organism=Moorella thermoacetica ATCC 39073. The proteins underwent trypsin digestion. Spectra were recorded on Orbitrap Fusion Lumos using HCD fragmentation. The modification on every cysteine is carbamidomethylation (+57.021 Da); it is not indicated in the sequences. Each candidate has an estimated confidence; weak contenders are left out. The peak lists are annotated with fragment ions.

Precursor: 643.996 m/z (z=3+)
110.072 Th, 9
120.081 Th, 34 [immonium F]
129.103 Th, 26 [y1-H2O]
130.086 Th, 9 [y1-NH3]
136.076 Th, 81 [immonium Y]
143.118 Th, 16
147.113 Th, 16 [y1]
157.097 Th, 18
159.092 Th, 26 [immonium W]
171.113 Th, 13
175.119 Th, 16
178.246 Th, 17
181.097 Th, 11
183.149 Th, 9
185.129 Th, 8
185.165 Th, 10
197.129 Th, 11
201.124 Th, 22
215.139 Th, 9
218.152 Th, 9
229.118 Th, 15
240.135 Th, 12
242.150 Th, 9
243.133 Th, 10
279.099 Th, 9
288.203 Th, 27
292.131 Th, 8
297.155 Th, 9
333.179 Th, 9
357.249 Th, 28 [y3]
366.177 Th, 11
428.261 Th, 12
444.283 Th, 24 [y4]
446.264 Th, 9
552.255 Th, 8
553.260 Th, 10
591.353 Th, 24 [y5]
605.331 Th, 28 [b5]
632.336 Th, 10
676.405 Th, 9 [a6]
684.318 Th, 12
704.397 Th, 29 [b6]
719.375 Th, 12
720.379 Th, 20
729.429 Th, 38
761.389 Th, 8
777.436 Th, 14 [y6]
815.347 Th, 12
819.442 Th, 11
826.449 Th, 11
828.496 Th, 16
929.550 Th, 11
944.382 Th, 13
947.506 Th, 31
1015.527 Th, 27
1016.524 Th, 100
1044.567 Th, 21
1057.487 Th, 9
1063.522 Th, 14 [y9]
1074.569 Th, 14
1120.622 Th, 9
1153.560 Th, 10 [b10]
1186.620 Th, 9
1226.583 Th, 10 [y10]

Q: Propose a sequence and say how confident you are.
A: KYAELVYDGNWFSPLK (very high, 99%)

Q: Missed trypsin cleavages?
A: Uncut after K1; total 1.

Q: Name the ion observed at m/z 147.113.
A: m/z 147.113 is due to y1, that is, the last residue (K), charge 1+.

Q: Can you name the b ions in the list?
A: b5, b6 and b10.